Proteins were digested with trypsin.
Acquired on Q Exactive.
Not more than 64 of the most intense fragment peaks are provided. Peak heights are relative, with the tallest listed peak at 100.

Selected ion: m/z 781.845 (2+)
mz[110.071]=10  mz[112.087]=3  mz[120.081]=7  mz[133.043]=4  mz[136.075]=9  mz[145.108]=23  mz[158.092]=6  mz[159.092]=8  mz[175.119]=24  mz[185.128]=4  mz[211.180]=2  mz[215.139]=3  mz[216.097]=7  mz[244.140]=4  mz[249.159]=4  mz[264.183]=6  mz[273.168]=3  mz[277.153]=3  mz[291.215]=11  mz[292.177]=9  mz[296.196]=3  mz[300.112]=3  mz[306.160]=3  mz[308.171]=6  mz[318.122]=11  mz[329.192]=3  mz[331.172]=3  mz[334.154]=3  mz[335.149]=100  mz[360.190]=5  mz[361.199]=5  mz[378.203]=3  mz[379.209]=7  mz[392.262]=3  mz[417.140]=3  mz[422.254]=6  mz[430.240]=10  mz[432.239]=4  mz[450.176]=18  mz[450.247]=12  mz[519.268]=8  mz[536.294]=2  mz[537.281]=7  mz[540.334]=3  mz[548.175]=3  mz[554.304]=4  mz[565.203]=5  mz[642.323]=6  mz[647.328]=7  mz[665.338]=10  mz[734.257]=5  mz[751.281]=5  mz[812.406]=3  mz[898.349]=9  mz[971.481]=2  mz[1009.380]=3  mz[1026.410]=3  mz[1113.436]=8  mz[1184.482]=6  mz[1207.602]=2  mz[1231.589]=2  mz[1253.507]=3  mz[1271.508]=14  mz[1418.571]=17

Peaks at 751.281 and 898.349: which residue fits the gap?
Subtraction gives 147.068, which matches the residue mass of phenylalanine (F) (147.068).

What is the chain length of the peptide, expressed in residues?
Peptide length = 11 residues.

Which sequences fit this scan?
[iTRAQ4plex]-FSASQFWDDC[Carbamidomethyl]R, 99%

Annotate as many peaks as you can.
* 175.119 = y1
* 335.149 = y2
* 450.176 = y3
* 565.203 = y4
* 751.281 = y5
* 898.349 = y6
* 1026.410 = y7
* 1113.436 = y8
* 1184.482 = y9
* 1271.508 = y10
* 292.177 = b1
* 379.209 = b2
* 450.247 = b3
* 537.281 = b4
* 665.338 = b5
* 812.406 = b6
* 158.092 = y1-NH3
* 318.122 = y2-NH3
* 548.175 = y4-NH3
* 734.257 = y5-NH3
* 1009.380 = y7-NH3
* 1253.507 = y10-H2O
* 361.199 = b2-H2O
* 432.239 = b3-H2O
* 519.268 = b4-H2O
* 647.328 = b5-H2O
* 264.183 = a1
* 422.254 = a3
* 216.097 = int SQ
* 306.160 = int FW-CO
* 334.154 = int FW
* 417.140 = int WDD
* 112.087 = imm R-NH3
* 120.081 = imm F
* 133.043 = imm C(cam)
* 159.092 = imm W
* 145.108 = intact tag

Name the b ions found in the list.
b1, b2, b3, b4, b5 and b6.